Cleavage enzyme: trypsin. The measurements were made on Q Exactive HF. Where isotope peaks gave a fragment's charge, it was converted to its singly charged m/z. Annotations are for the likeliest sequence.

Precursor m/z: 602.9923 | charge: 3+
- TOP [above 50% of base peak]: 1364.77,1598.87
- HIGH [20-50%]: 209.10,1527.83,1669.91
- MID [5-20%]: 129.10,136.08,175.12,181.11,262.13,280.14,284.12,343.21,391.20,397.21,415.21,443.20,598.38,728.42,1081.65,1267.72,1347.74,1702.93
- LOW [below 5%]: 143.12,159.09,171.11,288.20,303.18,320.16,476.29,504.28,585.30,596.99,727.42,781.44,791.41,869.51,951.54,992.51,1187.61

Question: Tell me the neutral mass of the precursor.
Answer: 1805.955 Da, i.e. (m/z − 1.00728) × 3.

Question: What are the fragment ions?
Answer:
175.12 y(1)
343.21 y(3)
598.38 y(5)
727.42 y(6)
1081.65 y(10)
1267.72 y(12)
1364.77 y(13)
1527.83 y(14)
1598.87 y(15)
1669.91 y(16)
209.10 b(2)
280.14 b(3)
443.20 b(4)
781.44 y(7)-NH3
951.54 y(9)-NH3
1347.74 y(13)-NH3
262.13 b(3)-H2O
181.11 a(2)
415.21 a(4)
596.99 parent-H2O+++
143.12 int. VA-CO
171.11 int. VA
284.12 int. PGE
397.21 int. PGEL
136.08 imm. Y

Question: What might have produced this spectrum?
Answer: HAAYPGELVAAEVRPAR
Confidence in the match: 0.99